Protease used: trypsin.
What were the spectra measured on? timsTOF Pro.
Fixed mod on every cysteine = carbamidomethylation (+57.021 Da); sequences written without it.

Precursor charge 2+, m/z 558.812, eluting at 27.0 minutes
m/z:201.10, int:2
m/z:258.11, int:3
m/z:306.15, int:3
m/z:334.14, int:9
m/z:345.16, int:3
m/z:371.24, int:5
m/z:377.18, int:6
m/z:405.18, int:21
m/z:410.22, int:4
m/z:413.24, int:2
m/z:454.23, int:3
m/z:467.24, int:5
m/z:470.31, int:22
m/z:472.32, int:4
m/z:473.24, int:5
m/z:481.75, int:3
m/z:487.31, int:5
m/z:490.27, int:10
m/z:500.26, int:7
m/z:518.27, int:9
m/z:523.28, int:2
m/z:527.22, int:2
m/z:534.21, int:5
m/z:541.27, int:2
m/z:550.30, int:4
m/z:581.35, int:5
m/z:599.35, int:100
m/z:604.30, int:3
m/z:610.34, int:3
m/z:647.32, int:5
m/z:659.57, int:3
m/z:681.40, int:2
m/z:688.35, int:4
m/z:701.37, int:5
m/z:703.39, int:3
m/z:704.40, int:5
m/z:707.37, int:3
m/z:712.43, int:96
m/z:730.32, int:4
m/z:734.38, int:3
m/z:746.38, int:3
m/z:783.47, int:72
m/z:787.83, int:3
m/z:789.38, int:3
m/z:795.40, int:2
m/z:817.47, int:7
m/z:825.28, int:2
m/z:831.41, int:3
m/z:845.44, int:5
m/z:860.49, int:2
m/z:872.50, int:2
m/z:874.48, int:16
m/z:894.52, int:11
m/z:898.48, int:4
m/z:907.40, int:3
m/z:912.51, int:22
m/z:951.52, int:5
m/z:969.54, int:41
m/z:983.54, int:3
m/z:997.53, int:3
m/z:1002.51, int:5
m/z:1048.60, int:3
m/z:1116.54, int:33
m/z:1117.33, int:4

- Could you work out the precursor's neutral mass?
  It comes to 1115.609 Da, via (m/z − 1.00728) × 2.

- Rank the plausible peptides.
  * FGEAIEVVPR (near certain)

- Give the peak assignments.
  y3 = 371.24, y4 = 470.31, y5 = 599.35, y6 = 712.43, y7 = 783.47, y8 = 912.51, y9 = 969.54, b3 = 334.14, b4 = 405.18, b5 = 518.27, b7 = 746.38, b8 = 845.44, y5-H2O = 581.35, y8-H2O = 894.52, y9-H2O = 951.52, b5-H2O = 500.26, a3 = 306.15, a4 = 377.18, a5 = 490.27, precursor-NH3 2+ = 550.30, internal GEA = 258.11, internal AIEV = 413.24